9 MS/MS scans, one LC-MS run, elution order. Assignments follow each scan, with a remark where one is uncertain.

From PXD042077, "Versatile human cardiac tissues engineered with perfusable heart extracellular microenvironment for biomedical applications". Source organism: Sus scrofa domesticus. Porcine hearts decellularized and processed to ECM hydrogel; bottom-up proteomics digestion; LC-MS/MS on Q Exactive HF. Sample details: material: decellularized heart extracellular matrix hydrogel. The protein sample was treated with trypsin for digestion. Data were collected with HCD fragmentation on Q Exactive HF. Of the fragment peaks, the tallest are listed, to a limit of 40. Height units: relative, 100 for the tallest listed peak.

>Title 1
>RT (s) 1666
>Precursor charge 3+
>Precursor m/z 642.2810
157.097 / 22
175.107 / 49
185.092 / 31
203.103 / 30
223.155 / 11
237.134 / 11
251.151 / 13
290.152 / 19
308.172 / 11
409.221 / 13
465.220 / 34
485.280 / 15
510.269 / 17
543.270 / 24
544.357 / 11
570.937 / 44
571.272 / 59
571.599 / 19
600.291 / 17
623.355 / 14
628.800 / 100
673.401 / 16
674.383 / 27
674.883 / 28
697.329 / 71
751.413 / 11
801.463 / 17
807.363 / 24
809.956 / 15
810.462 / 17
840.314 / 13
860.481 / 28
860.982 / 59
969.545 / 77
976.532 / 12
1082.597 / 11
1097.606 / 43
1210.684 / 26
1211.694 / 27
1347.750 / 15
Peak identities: 543.27 (y9(2+)) | 600.29 (y10(2+)) | 628.80 (y11(2+)) | 697.33 (y12(2+)) | 807.36 (y14(2+)) | 570.94 (y15(3+)) | 840.31 (b8) | 571.27 (y4-17)
Call: C(pyrocam)APGYHGNPSQGQPC(cam)RR
How sure: tentative
Competing matches: none

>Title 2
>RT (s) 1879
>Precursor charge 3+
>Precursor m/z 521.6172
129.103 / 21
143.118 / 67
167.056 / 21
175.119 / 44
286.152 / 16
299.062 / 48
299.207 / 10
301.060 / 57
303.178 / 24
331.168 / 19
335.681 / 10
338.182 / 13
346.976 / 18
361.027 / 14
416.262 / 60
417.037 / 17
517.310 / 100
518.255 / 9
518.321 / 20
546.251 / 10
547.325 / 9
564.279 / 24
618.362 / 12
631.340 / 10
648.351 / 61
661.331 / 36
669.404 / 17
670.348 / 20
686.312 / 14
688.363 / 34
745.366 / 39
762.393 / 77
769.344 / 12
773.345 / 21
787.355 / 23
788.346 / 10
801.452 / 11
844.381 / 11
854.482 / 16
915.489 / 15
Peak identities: 175.12 (y1) | 303.18 (y2) | 416.26 (y3) | 517.31 (y4) | 648.35 (y5) | 762.39 (y6) | 299.21 (b2) | 688.36 (b7) | 801.45 (b8) | 915.49 (b9) | 286.15 (y2-17) | 745.37 (y6-17) | 670.35 (b7-18) | 335.68 (b7-18(2+)) | 143.12 (a1)
Call: (cam)-IKGSTGSLNMTLQR
How sure: tentative
Competing matches: IK(cam)GSTGSLNMTLQR - doubtful
The site of the modification is ambiguous.

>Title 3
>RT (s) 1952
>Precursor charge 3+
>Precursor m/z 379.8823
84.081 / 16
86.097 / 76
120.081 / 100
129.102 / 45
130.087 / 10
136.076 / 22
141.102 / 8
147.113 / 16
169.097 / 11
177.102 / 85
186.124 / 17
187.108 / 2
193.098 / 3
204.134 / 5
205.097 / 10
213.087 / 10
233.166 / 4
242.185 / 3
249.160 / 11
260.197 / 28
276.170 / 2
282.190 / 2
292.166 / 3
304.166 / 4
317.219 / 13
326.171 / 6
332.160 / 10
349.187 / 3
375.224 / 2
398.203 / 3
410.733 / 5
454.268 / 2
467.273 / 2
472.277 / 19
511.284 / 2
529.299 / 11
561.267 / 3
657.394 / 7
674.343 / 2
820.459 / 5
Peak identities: 147.11 (y1) | 260.20 (y2) | 375.22 (y3) | 472.28 (y4) | 657.39 (y5) | 820.46 (y6) | 410.73 (y6(2+)) | 467.27 (y7(2+)) | 205.10 (b2) | 129.10 (y1-18) | 130.09 (y1-17) | 242.19 (y2-18) | 454.27 (y4-18) | 177.10 (a2) | 213.09 (int. PD) | 326.17 (int. PDL) | 349.19 (int. YK(cam)) | 398.20 (int. K(cam)PD) | 561.27 (int. YK(cam)PD) | 84.08 (immonium K-17) | 86.10 (immonium L/I) | 120.08 (immonium F) | 136.08 (immonium Y)
Call: GFIYK(cam)PDLK
How sure: leaning
Competing matches: none

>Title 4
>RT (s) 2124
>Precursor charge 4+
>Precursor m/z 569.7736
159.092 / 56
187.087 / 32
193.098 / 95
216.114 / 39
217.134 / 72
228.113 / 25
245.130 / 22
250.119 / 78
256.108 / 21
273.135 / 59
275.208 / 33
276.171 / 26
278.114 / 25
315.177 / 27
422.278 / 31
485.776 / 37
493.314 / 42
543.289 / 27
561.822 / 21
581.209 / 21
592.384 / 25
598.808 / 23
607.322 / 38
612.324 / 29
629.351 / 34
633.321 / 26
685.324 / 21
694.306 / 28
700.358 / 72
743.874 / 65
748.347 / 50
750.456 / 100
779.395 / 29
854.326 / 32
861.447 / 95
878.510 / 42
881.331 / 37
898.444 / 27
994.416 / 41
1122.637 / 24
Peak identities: 275.21 (y2) | 422.28 (y3) | 493.31 (y4) | 592.38 (y5) | 750.46 (y7) | 878.51 (y8) | 1122.64 (y10) | 561.82 (y10(2+)) | 881.33 (b7) | 994.42 (b8) | 633.32 (y11-17(2+)) | 273.14 (a2) | 159.09 (immonium W)
Call: (cam)-GWGPHC(cam)EIC(cam)PFQGTVAFKK
How sure: tentative
Competing matches: GWGPH(cam)C(cam)EIC(cam)PFQGTVAFKK - doubtful
The site of the modification is ambiguous.

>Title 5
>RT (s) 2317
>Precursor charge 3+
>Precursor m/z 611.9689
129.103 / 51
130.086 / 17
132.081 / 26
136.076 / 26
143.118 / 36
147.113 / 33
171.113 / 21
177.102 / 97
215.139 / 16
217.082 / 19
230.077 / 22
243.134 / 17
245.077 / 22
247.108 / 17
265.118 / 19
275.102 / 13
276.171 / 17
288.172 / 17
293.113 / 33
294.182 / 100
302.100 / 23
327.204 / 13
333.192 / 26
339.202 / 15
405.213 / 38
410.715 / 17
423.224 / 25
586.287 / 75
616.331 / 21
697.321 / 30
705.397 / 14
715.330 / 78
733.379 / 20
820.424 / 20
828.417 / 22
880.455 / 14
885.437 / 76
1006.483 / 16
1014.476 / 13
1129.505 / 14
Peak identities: 147.11 (y1) | 294.18 (y2) | 423.22 (y3) | 586.29 (y4) | 715.33 (y5) | 828.42 (y6) | 885.44 (y7) | 1014.48 (y8) | 1129.51 (y9) | 333.19 (b2) | 705.40 (b6) | 820.42 (b7) | 410.72 (b7(2+)) | 1006.48 (b9) | 129.10 (y1-18) | 130.09 (y1-17) | 276.17 (y2-18) | 405.21 (y3-18) | 697.32 (y5-18) | 177.10 (a1) | 143.12 (int. GL-28) | 171.11 (int. GL) | 215.14 (int. LE-28) | 217.08 (int. DE-28) | 243.13 (int. LE) | 245.08 (int. DE) | 265.12 (int. EY-28) | 275.10 (int. EY-18) | 293.11 (int. EY) | 302.10 (int. DEG) | 136.08 (immonium Y)
Call: (cam)-FKTTGLDEGLEYEFK
How sure: tentative
Competing matches: FK(cam)TTGLDEGLEYEFK - doubtful
The site of the modification is ambiguous.

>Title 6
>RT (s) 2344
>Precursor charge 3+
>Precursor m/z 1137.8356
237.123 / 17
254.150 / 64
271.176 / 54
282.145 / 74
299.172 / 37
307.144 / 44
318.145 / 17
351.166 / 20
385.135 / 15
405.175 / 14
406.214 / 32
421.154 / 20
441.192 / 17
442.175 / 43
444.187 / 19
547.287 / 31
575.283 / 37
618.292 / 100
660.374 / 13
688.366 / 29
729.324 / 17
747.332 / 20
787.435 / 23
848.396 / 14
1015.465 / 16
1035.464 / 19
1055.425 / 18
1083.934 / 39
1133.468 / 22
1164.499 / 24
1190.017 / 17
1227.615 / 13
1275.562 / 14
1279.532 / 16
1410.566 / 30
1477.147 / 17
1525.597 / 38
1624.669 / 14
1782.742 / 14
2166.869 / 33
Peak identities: none made
Call: not identified

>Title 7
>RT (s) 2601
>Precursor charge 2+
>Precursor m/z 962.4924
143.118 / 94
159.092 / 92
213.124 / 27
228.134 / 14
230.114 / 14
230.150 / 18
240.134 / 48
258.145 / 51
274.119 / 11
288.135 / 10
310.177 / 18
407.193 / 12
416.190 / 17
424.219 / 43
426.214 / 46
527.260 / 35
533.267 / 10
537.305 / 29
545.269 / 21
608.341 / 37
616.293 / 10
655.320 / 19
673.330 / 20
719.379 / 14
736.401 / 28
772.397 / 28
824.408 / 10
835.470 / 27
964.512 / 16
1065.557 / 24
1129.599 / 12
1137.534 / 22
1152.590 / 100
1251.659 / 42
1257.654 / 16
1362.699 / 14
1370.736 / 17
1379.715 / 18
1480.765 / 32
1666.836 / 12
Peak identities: 310.18 (y2) | 424.22 (y3) | 537.31 (y4) | 608.34 (y5) | 736.40 (y6) | 835.47 (y7) | 964.51 (y8) | 1065.56 (y9) | 1152.59 (y10) | 1251.66 (y11) | 1379.72 (y12) | 1480.77 (y13) | 1666.84 (y14) | 258.15 (b2) | 545.27 (b4) | 673.33 (b5) | 772.40 (b6) | 407.19 (y3-17) | 719.38 (y6-17) | 1362.70 (y12-17) | 240.13 (b2-18) | 426.21 (b3-18) | 527.26 (b4-18) | 655.32 (b5-18) | 143.12 (a1) | 230.15 (a2) | 228.13 (int. QV) | 230.11 (int. TQ) | 274.12 (int. SW) | 288.14 (int. WT) | 416.19 (int. WTQ) | 159.09 (immonium W)
Call: (cam)-LSWTQVSTEVQALNYK
How sure: leaning
Competing matches: none

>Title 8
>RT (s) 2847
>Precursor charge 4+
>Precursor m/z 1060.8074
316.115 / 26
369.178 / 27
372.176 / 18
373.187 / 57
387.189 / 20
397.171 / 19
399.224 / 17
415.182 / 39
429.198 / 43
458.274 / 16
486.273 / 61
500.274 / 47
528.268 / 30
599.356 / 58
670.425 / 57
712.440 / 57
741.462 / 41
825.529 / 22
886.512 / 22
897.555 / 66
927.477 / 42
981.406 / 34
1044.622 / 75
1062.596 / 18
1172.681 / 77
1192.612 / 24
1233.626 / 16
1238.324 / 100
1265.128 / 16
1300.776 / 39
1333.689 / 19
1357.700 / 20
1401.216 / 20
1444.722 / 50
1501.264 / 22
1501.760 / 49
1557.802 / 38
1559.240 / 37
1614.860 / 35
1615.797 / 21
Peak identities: 670.43 (y6) | 741.46 (y7) | 897.56 (y9) | 1044.62 (y10) | 1172.68 (y11) | 1300.78 (y12) | 886.51 (y17(2+)) | 1265.13 (y24(2+)) | 1401.22 (y27(2+)) | 1444.72 (y28(2+)) | 1501.26 (y29(2+)) | 1557.80 (y30(2+)) | 1238.32 (y35(3+)) | 372.18 (b3) | 429.20 (b4) | 528.27 (b5) | 500.27 (a5) | 316.12 (int. EEG) | 373.19 (int. PQF) | 415.18 (int. EEGV) | 486.27 (int. PQFL) | 599.36 (int. PQFLI) | 712.44 (int. PQFLIL) | 1501.76 (y29(2+) isotope)
Call: IEEGVPQFLILISSGKSD(-h2o)DEVDDSAAELKQFGVAPLTIAR
How sure: doubtful
Competing matches: IEEGVPQFLILISSGKSDD(-h2o)EVDDSAAELKQFGVAPLTIAR - doubtful; IEEGVPQFLILISSGKSDDEVDD(-h2o)SAAELKQFGVAPLTIAR - doubtful; IEEGVPQFLILISSGKSDDEVD(-h2o)DSAAELKQFGVAPLTIAR - doubtful
The site of the modification is ambiguous.

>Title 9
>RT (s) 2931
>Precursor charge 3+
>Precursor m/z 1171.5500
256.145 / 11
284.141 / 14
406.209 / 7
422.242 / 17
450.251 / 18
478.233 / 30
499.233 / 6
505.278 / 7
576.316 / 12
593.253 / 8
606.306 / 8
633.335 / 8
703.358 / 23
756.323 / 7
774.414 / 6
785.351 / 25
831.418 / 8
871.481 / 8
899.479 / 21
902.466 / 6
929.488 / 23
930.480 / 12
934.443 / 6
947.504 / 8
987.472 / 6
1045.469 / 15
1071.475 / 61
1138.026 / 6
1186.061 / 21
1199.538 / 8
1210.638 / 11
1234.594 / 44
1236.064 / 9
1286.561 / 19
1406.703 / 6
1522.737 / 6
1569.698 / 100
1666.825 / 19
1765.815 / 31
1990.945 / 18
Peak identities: 478.23 (y4) | 593.25 (y5) | 756.32 (y6) | 1071.48 (y9) | 1199.54 (y10) | 1286.56 (y11) | 1569.70 (y13) | 785.35 (y13(2+)) | 1765.82 (y15) | 1990.95 (y17) | 1186.06 (y20(2+)) | 1234.59 (y21(2+)) | 1045.47 (b11) | 1522.74 (b15) | 987.47 (y17-17(2+)) | 947.50 (b11-98) | 256.15 (int. PW-28) | 284.14 (int. PW) | 422.24 (int. PQPV) | 499.23 (int. PWSQ) | 606.31 (int. PPWPQ) | 703.36 (int. PPPWPQ)
Call: AVSS(ph)PVAGPAQPPPWPQPVPWSQPAFYDSSER
How sure: leaning
Competing matches: AVS(ph)SPVAGPAQPPPWPQPVPWSQPAFYDSSER - doubtful
The site of the modification is ambiguous.